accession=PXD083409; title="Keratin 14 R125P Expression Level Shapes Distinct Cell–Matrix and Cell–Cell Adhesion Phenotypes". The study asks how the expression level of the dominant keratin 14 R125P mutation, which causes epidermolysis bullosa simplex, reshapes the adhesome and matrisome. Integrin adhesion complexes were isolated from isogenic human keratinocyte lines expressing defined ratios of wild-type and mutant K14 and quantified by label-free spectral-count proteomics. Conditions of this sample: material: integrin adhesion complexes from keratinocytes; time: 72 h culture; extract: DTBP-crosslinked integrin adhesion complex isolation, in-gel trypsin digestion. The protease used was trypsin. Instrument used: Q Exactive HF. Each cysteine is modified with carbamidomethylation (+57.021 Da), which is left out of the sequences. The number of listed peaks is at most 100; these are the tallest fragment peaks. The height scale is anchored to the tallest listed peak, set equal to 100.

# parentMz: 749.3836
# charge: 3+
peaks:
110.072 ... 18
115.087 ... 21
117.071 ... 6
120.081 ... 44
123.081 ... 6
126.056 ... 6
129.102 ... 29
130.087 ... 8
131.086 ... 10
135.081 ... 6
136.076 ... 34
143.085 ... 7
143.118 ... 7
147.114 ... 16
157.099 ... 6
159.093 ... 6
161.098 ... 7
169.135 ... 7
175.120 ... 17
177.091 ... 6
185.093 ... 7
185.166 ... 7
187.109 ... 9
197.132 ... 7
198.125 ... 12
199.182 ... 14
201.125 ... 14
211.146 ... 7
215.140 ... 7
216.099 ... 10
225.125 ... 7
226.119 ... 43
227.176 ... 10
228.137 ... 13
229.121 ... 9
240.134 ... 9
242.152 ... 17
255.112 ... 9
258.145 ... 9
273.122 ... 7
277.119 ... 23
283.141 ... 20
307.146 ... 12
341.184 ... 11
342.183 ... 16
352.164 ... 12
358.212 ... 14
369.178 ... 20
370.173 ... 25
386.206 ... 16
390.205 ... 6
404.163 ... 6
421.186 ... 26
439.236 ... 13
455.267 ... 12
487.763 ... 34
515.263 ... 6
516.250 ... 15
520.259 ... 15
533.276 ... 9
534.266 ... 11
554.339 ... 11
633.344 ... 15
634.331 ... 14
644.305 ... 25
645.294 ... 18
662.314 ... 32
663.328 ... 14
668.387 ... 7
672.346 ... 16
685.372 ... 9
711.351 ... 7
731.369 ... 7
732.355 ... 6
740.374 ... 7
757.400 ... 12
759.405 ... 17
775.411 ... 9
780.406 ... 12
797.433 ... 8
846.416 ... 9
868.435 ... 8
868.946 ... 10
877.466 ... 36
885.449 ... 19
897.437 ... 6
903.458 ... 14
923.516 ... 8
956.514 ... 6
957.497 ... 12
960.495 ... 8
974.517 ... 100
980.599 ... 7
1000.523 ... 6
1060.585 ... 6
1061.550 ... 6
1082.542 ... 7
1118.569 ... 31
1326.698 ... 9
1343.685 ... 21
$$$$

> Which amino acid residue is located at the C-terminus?
Residue: lysine (K).

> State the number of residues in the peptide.
Peptide length = 20 residues.

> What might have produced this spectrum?
QSGLFEIQPQGSPPFLVNCK [very high]

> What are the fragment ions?
immonium F at 120.081; y1-H2O at 129.102; y1-NH3 at 130.087; y1 at 147.114; internal SP-CO at 157.099; internal SP at 185.093; internal QP-CO at 198.125; b2 at 216.099; internal QP at 226.119; internal SGL-H2O at 240.134; internal IQ at 242.152; b3-H2O at 255.112; internal SGL at 258.145; b3 at 273.122; internal FE at 277.119; internal PQG at 283.141; y2 at 307.146; internal PPF at 342.183; a4 at 358.212; b4-NH3 at 369.178; internal PQGS at 370.173; b4 at 386.206; internal LFE at 390.205; y3-NH3 at 404.163; y3 at 421.186; y7^2 at 439.236; internal PPFL at 455.267; y8^2 at 487.763; b5-H2O at 515.263; b5-NH3 at 516.250; y4 at 520.259; b5 at 533.276; internal PPFLV at 554.339; y5 at 633.344; b6-H2O at 644.305; b6-NH3 at 645.294; b6 at 662.314; y12^2 at 672.346; b7-H2O at 757.400; b7 at 775.411; y6 at 780.406; y7 at 877.466; b8-H2O at 885.449; b8 at 903.458; y8-NH3 at 957.497; y8 at 974.517; b9 at 1000.523; y9 at 1061.550; y10 at 1118.569; y12 at 1343.685

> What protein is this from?
Angiopoietin-related protein 4 (ANGPTL4, Q9BY76), residues 198 to 217.

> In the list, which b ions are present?
b2, b3, b4, b5, b6, b7, b8 and b9.

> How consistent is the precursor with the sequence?
Against the calculated m/z of 749.3807, the error is +3.9 ppm.